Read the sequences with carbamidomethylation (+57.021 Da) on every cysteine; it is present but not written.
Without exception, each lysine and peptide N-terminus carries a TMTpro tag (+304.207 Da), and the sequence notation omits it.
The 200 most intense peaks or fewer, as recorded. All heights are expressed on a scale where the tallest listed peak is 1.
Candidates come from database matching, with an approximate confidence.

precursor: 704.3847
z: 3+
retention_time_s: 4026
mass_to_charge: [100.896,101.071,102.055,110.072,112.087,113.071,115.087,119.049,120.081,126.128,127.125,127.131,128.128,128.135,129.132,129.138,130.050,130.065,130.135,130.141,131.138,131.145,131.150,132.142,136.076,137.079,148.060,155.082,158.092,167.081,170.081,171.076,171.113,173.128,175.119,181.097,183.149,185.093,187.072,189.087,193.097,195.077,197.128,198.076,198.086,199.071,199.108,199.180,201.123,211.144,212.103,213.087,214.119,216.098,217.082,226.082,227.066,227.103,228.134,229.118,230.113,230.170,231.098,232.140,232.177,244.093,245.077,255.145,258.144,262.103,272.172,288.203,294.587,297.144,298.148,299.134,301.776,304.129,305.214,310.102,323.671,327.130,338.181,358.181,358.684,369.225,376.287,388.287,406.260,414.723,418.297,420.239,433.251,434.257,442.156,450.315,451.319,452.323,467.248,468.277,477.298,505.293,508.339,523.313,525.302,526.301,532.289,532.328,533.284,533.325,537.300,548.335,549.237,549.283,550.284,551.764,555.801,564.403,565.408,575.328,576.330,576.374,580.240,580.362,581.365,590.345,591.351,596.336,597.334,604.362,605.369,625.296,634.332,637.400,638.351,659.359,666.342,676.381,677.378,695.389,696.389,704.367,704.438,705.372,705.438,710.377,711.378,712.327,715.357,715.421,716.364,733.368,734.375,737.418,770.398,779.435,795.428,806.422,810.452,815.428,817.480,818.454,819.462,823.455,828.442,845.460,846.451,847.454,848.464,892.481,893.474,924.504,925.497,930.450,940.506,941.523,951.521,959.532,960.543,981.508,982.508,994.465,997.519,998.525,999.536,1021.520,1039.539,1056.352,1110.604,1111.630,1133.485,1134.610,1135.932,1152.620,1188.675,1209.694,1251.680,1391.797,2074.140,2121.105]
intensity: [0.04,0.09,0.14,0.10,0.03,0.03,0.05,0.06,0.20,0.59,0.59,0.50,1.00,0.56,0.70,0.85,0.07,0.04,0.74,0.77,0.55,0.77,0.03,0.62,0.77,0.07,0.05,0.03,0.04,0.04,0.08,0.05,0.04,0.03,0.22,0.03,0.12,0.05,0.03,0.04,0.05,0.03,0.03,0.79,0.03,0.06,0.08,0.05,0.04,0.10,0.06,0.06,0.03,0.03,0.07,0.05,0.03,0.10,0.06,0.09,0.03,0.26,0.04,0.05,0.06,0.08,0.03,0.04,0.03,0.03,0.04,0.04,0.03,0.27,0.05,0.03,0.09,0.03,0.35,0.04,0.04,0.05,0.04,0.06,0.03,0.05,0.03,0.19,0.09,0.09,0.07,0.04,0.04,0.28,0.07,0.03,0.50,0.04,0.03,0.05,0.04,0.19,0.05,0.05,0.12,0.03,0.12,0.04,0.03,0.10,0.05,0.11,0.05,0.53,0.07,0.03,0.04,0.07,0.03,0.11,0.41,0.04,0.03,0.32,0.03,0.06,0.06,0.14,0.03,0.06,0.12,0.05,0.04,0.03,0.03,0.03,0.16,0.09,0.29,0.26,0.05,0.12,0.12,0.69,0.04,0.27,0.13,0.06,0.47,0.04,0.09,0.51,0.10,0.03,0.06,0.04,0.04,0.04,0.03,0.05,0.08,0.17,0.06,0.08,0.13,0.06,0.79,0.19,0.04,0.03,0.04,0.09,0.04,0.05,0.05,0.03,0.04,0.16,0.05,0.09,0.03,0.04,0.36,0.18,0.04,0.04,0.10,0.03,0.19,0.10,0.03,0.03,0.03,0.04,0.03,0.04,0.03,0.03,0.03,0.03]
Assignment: EDPSLILDTQDKE
Probability: 99%
Competing matches: none found
Calculated monoisotopic mass: 2110.1291 Da
Precursor error: +1.5 ppm
Matched intensity: 54%
Backbone bonds with an ion: 10 of 12
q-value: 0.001
Neutral mass: 2110.132 Da
Order taken from the database: P3-S4, L7-D8
Peak identities: y1 +E at 148.060, y2 +K at 580.362, y3 +D at 695.389, y4 +Q at 823.455, y5 +T at 924.504, b1 +E at 434.257, b2 +D at 549.283, b4 +PS at 733.368, b5 +L at 846.451, b6 +I at 959.532, y1-H2O at 130.050, y3-H2O at 677.378, y4-NH3 at 806.422, y6-H2O at 1021.520, b4-H2O at 715.357, b5-H2O at 828.442, b6-H2O at 941.523, a1 at 406.260, a4 at 705.372, a5 at 818.454, imm(Q) at 101.071, imm(E) at 102.055, whole tag at 305.214, tag reporter at 126.128, tag reporter at 127.125, tag reporter at 127.131, tag reporter at 128.128, tag reporter at 128.135, tag reporter at 129.132, tag reporter at 129.138, tag reporter at 130.135, tag reporter at 130.141, tag reporter at 131.138, tag reporter at 131.145, tag reporter at 131.150, tag reporter at 132.142, b2 M+1 at 550.284, y2 M+1 at 581.365, y3 M+1 at 696.389, b4-H2O M+1 at 716.364, b4 M+1 at 734.375, a5 M+1 at 819.462, b5 M+1 at 847.454, b5 M+2 at 848.464, b6 M+1 at 960.543

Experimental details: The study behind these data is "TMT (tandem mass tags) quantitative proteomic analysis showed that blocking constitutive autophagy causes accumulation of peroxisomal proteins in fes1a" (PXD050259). The sample material stems from Arabidopsis thaliana. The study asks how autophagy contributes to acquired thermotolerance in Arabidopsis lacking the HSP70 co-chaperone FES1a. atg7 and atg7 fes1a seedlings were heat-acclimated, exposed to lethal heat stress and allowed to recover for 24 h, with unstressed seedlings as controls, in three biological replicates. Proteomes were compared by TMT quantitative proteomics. Sample details: material: seedlings; medium: MS solid medium. Cleavage enzyme: trypsin. Tandem mass spectra were obtained on Q Exactive HF by means of HCD fragmentation.